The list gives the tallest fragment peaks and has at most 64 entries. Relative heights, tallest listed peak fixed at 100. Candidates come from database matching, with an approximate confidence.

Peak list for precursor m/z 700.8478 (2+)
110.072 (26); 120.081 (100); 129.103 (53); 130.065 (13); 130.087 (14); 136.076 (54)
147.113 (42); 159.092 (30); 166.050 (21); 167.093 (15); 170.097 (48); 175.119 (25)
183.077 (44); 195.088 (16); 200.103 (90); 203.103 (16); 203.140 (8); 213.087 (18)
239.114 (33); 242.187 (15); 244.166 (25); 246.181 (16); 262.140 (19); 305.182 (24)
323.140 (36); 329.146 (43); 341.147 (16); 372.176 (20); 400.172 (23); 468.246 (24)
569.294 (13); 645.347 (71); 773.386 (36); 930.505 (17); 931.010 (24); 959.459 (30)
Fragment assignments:
120.081: imm F
129.103: y1-H2O
130.087: y1-NH3
136.076: imm Y
147.113: y1
159.092: imm W
183.077: b2-NH3
200.103: b2
305.182: y3
329.146: b3
468.246: y4
569.294: y5
773.386: y7
959.459: y8
ID: AQELWGFTYGTK
Confidence: very high
Modifications: none
Calculated monoisotopic mass: 1399.6772 Da
Residues whose order the peaks leave open: A1-Q2, G6-F7, G10-T11

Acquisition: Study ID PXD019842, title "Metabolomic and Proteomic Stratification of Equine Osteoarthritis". Biological source: Equus caballus. Sample conditions: material: synovial fluid; extract: ProteoMiner depleted. Digestion enzyme: trypsin. Acquisition was done on Q Exactive.